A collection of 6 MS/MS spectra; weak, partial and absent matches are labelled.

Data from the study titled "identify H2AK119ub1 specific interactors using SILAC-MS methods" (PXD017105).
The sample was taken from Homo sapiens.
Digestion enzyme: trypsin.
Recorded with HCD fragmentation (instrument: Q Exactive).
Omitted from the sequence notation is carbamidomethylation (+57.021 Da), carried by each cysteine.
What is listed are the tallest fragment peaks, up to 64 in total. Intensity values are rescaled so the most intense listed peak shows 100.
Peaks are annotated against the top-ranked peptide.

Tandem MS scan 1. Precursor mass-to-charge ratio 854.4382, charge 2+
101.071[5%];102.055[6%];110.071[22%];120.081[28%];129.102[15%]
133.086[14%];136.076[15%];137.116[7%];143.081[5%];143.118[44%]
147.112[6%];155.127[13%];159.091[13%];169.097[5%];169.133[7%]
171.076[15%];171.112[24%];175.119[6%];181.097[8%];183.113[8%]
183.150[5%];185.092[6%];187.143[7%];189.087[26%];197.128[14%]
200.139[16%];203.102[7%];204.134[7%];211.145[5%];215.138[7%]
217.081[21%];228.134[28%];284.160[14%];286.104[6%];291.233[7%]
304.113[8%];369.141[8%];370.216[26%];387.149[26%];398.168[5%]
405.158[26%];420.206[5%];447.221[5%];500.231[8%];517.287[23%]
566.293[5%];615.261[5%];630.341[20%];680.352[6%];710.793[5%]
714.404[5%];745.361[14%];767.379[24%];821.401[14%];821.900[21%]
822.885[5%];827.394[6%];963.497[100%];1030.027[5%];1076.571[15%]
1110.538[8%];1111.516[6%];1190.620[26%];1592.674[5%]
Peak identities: 101.071 [Imm-Q]; 120.081 [Imm-F]; 136.076 [Imm-Y]; 137.116 [y1-H2O]; 155.127 [y1]; 169.133 [int. PV-CO]; 171.076 [b2-H2O]; 183.150 [int. LP-CO]; 187.143 [int. TL-CO]; 189.087 [b2]; 197.128 [int. PV]; 200.139 [int. LN-CO]; 211.145 [int. LP]; 215.138 [int. TL]; 217.081 [int. TD]; 228.134 [int. LN]; 284.160 [int. PVS]; 286.104 [b3-H2O]; 304.113 [b3]; 370.216 [y3]; 387.149 [b4-H2O]; 398.168 [int. SYF]; 405.158 [b4]; 447.221 [int. PVSY]; 500.231 [b5-H2O]; 517.287 [y4]; 615.261 [b6-NH3]; 680.352 [y5]; 745.361 [b7]; 767.379 [y6]; 963.497 [y8]; 1076.571 [y9]; 1190.620 [y10]
Best hit: STDTLNLPVSYFSQK(+8) (confident)

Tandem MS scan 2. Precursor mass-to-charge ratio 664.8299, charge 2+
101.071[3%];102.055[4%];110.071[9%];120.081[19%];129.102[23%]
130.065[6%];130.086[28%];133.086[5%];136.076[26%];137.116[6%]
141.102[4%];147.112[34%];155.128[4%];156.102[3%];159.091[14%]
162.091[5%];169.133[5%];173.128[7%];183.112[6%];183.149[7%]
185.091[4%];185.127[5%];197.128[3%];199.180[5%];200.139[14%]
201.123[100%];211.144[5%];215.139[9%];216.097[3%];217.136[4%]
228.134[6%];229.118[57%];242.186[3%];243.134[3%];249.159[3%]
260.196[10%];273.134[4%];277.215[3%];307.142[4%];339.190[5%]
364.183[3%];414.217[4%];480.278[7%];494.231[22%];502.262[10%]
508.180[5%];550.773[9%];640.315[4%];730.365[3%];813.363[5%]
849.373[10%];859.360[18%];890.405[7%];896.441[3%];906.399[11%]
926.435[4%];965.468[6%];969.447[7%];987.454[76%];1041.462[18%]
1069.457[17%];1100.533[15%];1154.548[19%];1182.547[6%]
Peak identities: 129.102 [y1-H2O]; 130.086 [y1-NH3]; 136.076 [Imm-Y]; 147.112 [y1]; 183.149 [int. LP-CO]; 201.123 [a2]; 211.144 [int. LP]; 229.118 [b2]; 242.186 [y2-H2O]; 260.196 [y2]; 480.278 [y4]; 494.231 [y8²⁺]; 508.180 [int. PCLD(na)]; 550.773 [y9²⁺]; 730.365 [y6]; 849.373 [b7]; 890.405 [y7]; 906.399 [b8]; 969.447 [y8-H2O]; 987.454 [y8]; 1041.462 [a9]; 1069.457 [b9]; 1100.533 [y9]; 1154.548 [a10]; 1182.547 [b10]
Best hit: DILPCLDGYLK and a sodium ion in place of a proton (+21.982 Da), position not fixed by the fragments (fairly confident)

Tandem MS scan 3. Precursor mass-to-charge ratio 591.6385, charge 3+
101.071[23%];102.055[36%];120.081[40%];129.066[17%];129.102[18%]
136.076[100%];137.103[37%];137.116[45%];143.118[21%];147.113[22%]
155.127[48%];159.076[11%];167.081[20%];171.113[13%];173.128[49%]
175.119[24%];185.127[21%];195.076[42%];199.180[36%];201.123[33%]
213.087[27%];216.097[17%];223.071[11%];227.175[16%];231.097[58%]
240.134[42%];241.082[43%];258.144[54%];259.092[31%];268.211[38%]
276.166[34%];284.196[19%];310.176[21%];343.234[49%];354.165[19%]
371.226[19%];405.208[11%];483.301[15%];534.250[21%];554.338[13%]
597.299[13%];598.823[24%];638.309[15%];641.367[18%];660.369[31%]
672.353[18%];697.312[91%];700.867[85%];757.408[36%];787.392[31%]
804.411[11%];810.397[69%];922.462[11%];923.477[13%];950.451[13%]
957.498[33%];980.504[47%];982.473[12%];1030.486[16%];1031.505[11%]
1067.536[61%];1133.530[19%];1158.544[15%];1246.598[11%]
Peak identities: 101.071 [Imm-Q]; 120.081 [Imm-F]; 185.127 [y1]; 638.309 [b5]; 660.369 [y5]
Best hit: IR(+10)QDDTSSSINFLTR(+10) (doubtful)

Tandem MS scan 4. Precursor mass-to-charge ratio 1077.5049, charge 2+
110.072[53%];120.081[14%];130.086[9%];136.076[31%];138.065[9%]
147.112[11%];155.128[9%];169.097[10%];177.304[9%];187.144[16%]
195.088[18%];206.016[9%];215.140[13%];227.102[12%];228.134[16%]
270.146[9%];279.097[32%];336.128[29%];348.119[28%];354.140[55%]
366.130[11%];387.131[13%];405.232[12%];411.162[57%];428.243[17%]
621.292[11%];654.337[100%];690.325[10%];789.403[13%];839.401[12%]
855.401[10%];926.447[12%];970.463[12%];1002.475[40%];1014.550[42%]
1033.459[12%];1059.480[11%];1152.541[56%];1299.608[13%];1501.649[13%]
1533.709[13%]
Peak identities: 110.072 [Imm-H]; 120.081 [Imm-F]; 155.128 [y1]; 195.088 [int. HG]; 227.102 [int. PE]; 336.128 [b3-H2O]; 354.140 [b3]; 387.131 [int. PEC]; 411.162 [b4]; 428.243 [y3]; 621.292 [b6]; 654.337 [y5]; 690.325 [b7-H2O]; 855.401 [b8]; 926.447 [y8]; 1002.475 [b9]; 1152.541 [y10]; 1299.608 [y11]; 1533.709 [y13]
Best hit: SEHGPISFFPESGQPECLK(+8) (confident)

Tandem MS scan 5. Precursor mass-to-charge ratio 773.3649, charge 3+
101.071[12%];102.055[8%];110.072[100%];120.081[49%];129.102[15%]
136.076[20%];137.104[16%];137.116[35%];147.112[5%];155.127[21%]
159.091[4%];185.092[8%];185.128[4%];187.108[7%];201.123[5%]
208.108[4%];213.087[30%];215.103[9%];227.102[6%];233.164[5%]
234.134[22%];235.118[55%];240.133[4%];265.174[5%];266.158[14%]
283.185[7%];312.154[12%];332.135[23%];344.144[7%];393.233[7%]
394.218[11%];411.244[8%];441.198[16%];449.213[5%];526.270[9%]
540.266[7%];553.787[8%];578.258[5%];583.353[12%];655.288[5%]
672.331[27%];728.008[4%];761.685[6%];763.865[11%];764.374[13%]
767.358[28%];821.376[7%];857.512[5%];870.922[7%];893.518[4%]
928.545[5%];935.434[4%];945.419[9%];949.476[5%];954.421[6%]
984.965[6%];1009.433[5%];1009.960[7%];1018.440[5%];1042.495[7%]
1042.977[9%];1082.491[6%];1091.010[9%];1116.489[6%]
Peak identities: 101.071 [Imm-Q]; 102.055 [Imm-E]; 110.072 [Imm-H]; 120.081 [Imm-F]; 137.116 [y1-H2O]; 155.127 [y1]; 159.091 [Imm-W]; 185.092 [int. PD-CO]; 187.108 [int. DV-CO]; 213.087 [int. PD]; 215.103 [int. DV]; 235.118 [b2]; 265.174 [y2-H2O]; 266.158 [y2-NH3]; 283.185 [y2]; 312.154 [int. PDV]; 332.135 [b3-H2O]; 344.144 [int. DVE]; 393.233 [y3-H2O]; 394.218 [y3-NH3]; 411.244 [y3]; 441.198 [int. PDVE]; 449.213 [b4]; 526.270 [y4]; 540.266 [int. PDVEV]; 553.787 [y8²⁺]; 578.258 [b5]; 655.288 [int. PDVEVD]; 763.865 [y12²⁺]; 767.358 [precursor-H2O³⁺]; 821.376 [y13²⁺]; 870.922 [y14²⁺]; 935.434 [y15²⁺]; 945.419 [b16-H2O²⁺]; 954.421 [b16²⁺]; 984.965 [y16²⁺]; 1009.433 [b17-H2O²⁺]; 1018.440 [b17²⁺]; 1042.495 [y17²⁺]; 1082.491 [b18²⁺]; 1091.010 [y18²⁺]
Best hit: HPDVEVDGFSELR(+10)WDDQQK(+8) (confident)

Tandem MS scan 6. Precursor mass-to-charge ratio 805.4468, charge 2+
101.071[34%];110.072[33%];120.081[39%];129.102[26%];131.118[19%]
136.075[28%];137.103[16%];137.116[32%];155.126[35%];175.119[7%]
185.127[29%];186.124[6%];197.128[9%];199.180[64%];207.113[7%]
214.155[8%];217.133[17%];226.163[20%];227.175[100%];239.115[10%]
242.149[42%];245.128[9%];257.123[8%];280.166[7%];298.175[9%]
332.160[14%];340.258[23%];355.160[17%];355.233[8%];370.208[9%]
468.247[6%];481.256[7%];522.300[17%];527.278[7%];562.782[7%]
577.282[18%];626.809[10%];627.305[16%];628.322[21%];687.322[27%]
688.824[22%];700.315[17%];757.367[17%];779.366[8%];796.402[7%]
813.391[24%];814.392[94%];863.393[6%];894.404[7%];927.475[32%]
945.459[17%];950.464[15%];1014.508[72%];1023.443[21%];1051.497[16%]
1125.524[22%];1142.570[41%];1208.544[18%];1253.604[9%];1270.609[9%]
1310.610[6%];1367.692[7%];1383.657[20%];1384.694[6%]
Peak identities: 101.071 [Imm-Q]; 185.127 [y1]; 199.180 [a2]; 214.155 [int. LQ-CO]; 227.175 [b2]; 242.149 [int. LQ]; 257.123 [int. QQ]; 340.258 [b3]; 355.233 [int. LLQ]; 370.208 [int. LQQ]; 527.278 [y4]; 562.782 [y10-H2O²⁺]; 626.809 [y11-H2O²⁺]; 627.305 [y11-NH3²⁺]; 628.322 [y5]; 757.367 [y6]; 814.392 [y7]; 927.475 [y8]; 1014.508 [y9]; 1125.524 [y10-NH3]; 1142.570 [y10]; 1253.604 [y11-NH3]; 1270.609 [y11]
Best hit: LLLQQSIGETNVER(+10) (fairly confident)